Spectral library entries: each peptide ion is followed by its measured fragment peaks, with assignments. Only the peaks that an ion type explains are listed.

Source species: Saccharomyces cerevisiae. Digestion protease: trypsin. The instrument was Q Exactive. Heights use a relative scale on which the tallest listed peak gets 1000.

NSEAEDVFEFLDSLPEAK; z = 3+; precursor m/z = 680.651
183.148: I = 89 internal LP-CO
201.122: I = 124 y_2-NH3
202.082: I = 75 b_2
211.144: I = 83 internal LP
218.149: I = 311 y_2
227.102: I = 92 internal PE
229.117: I = 72 internal LD
277.117: I = 131 internal FE
298.138: I = 251 internal PEA
316.148: I = 98 internal LDS
331.120: I = 89 b_3
444.243: I = 1000 y_4
557.323: I = 95 y_5
644.354: I = 284 y_6
728.265: I = 93 b_7-NH3
745.294: I = 124 b_7
759.385: I = 548 y_7
872.476: I = 119 y_8
1019.536: I = 133 y_9
Posterior probability: 99%

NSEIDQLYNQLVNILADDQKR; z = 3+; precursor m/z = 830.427
174.087: I = 147 a_2
175.119: I = 181 y_1
185.055: I = 158 b_2-NH3
199.180: I = 120 internal IL-CO
202.081: I = 1000 b_2
215.139: I = 169 internal EI-CO
217.081: I = 172 internal SE
227.176: I = 137 internal IL
243.132: I = 111 internal EI
244.092: I = 432 internal DQ
313.113: I = 180 b_3-H2O
331.124: I = 762 b_3
357.175: I = 345 internal IDQ
431.269: I = 124 y_3
546.299: I = 330 y_4
661.323: I = 162 y_5
732.359: I = 372 y_6
845.446: I = 900 y_7
958.531: I = 364 y_8
1072.573: I = 905 y_9
1171.634: I = 452 y_10
1284.720: I = 131 y_11
1526.804: I = 141 y_13
Posterior probability: 99%

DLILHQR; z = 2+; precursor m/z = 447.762
84.045: I = 88 Q-NH3 immonium
86.097: I = 1000 L/I immonium
88.040: I = 69 a_1
101.071: I = 71 Q immonium
110.071: I = 141 H immonium
112.087: I = 17 R-NH3 immonium
158.091: I = 18 y_1-NH3
175.118: I = 168 y_1
199.179: I = 93 internal LI-CO
201.122: I = 756 a_2
211.106: I = 12 b_2-H2O
227.174: I = 20 internal LI
229.117: I = 401 b_2
251.149: I = 16 internal LH
277.163: I = 77 y_4++
286.149: I = 19 y_2-NH3
303.175: I = 108 y_2
325.188: I = 16 y_5-NH3++
333.704: I = 123 y_5++
342.200: I = 101 b_3
390.244: I = 15 y_6++
423.206: I = 15 y_3-NH3
440.234: I = 394 y_3
492.291: I = 12 internal ILHQ
536.295: I = 14 y_4-NH3
553.318: I = 576 y_4
649.372: I = 20 y_5-NH3
666.401: I = 294 y_5
Posterior probability: 99%

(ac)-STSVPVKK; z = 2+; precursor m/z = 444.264
70.066: I = 404 P immonium
72.081: I = 892 V immonium
74.061: I = 766 T immonium
84.081: I = 379 K-NH3 immonium
101.107: I = 25 K immonium
102.055: I = 189 a_1
129.102: I = 781 y_1-H2O
130.050: I = 143 b_1
130.086: I = 184 y_1-NH3
147.112: I = 383 y_1
213.086: I = 290 b_2-H2O
257.196: I = 47 y_2-H2O
275.206: I = 232 y_2
300.119: I = 367 b_3-H2O
318.127: I = 78 b_3
325.222: I = 242 internal PVK
379.740: I = 111 y_7++
399.186: I = 55 b_4-H2O
453.318: I = 40 y_4-H2O
471.328: I = 1000 y_4
570.395: I = 197 y_5
657.428: I = 290 y_6
Posterior probability: 99%